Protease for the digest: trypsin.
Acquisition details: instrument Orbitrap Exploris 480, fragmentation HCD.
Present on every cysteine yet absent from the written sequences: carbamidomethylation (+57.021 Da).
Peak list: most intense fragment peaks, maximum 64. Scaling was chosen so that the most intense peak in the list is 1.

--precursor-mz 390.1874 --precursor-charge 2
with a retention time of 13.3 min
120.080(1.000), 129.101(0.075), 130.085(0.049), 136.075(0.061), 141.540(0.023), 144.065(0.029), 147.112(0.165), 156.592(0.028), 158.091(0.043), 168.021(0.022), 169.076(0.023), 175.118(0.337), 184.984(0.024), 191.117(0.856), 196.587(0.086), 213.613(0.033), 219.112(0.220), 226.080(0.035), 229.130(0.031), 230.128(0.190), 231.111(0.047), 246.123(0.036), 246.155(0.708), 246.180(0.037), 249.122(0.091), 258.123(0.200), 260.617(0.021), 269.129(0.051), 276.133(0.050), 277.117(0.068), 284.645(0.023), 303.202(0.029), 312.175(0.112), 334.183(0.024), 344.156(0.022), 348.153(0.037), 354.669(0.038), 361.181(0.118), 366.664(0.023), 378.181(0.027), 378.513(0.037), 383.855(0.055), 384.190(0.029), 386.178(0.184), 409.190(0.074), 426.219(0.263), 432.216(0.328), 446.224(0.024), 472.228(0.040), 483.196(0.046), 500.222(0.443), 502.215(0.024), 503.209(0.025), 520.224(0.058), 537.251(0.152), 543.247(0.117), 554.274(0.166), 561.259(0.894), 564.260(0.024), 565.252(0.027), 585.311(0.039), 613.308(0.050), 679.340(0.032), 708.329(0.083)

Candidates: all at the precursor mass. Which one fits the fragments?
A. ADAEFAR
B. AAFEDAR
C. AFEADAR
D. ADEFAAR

C - AFEADAR. Matches (b and y ions) = 4 for A, 5 for B, 9 for C and 4 for D.

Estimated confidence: 0.99
Ion assignments: F immonium (120.08) | y1-NH3 (158.09) | y1 (175.12) | a2 (191.12) | b2 (219.11) | y2-NH3 (229.13) | y2 (246.16) | internal FE-CO (249.12) | internal FE (277.12) | y3-NH3 (344.16) | b3 (348.15) | y6^2+ (354.67) | y3 (361.18) | y4 (432.22) | y5-H2O (543.25) | y5 (561.26) | y6 (708.33)